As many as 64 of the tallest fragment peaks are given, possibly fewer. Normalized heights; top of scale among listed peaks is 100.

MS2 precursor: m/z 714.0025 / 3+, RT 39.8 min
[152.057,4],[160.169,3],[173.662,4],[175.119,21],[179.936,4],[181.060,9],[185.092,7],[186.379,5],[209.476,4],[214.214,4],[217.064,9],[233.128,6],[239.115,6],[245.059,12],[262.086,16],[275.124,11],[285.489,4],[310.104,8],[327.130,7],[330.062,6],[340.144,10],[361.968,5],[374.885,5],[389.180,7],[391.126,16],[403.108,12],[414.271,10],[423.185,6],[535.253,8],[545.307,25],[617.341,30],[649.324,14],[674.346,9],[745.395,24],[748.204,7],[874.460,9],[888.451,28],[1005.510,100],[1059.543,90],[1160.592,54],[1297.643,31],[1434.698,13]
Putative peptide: M(+15.99)NELMAHHTGQSLEQIER - 99%
Chemical formula: C87H142N28O31S2 | Calculated mass: 2138.9837 Da | Explained intensity: 52% | Cleavages seen: 10 of 17
Peaks accounted for:
[152.057,4] "?",[160.169,3] "?",[173.662,4] "?",[175.119,21] "y1",[179.936,4] "?",[181.060,9] "?",[185.092,7] "?",[186.379,5] "?",[209.476,4] "?",[214.214,4] "?",[217.064,9] "?",[233.128,6] "?",[239.115,6] "int HT",[245.059,12] "b2-NH3",[262.086,16] "b2",[275.124,11] "int HH",[285.489,4] "?",[310.104,8] "?",[327.130,7] "b3-CH4SO",[330.062,6] "?",[340.144,10] "int MAH",[361.968,5] "?",[374.885,5] "?",[389.180,7] "?",[391.126,16] "b3",[403.108,12] "?",[414.271,10] "?",[423.185,6] "?",[535.253,8] "?",[545.307,25] "y4",[617.341,30] "?",[649.324,14] "y11++",[674.346,9] "y5",[745.395,24] "?",[748.204,7] "?",[874.460,9] "y7",[888.451,28] "?",[1005.510,100] "?",[1059.543,90] "y9",[1160.592,54] "y10",[1297.643,31] "y11",[1434.698,13] "y12"

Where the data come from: The peptides come from proteins digested with trypsin.